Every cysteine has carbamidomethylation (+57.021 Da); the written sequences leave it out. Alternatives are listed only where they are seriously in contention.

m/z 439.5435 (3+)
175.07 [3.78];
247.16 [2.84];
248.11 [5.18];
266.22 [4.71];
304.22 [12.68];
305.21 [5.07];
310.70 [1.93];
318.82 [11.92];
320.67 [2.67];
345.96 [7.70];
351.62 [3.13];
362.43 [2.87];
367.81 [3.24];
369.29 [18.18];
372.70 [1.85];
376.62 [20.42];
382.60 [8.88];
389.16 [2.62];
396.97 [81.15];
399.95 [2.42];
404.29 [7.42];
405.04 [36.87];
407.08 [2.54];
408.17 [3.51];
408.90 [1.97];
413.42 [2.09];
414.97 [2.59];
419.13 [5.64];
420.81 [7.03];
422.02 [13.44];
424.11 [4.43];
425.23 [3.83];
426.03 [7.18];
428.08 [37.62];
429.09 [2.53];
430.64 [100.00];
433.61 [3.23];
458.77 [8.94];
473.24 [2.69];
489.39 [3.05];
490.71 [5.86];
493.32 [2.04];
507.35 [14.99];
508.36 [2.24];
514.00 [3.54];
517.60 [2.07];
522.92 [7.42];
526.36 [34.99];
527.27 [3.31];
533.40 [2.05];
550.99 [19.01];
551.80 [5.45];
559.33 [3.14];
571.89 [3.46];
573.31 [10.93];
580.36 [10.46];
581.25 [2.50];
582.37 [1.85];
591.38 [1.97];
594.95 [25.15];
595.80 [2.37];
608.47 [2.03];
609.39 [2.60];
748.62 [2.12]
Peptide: GAHAREDFEER (99%)
Elemental formula: C54H81N19O20
Theoretical neutral mass: 1315.5905 Da
Error: +13.8 ppm
Intensity explained: 33%
Backbone bonds with an ion: 6 of 10
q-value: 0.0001
Measured neutral mass: 1315.609 Da
Ions assigned: 175.07 y1 | 266.22 b3 | 304.22 y2 | 369.29 b7 2+ | 396.97 y9 3+ | 493.32 b5 | 507.35 b9 2+ | 526.36 y8 2+ | 580.36 y4 | 581.25 y4 isotope | 594.95 y9 2+

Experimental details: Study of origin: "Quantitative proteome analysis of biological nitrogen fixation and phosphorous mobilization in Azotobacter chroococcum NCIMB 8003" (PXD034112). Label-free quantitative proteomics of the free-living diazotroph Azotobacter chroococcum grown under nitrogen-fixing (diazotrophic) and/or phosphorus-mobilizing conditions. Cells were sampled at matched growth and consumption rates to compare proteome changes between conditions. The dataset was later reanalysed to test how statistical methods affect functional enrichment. Sample conditions: organism: Azotobacter chroococcum; strain: NCIMB 8003; material: cells. Proteins were subjected to digestion with trypsin. Which instrument and fragmentation? Orbitrap Fusion and CID. MS2 resolution: low (0.5 m/z tolerance).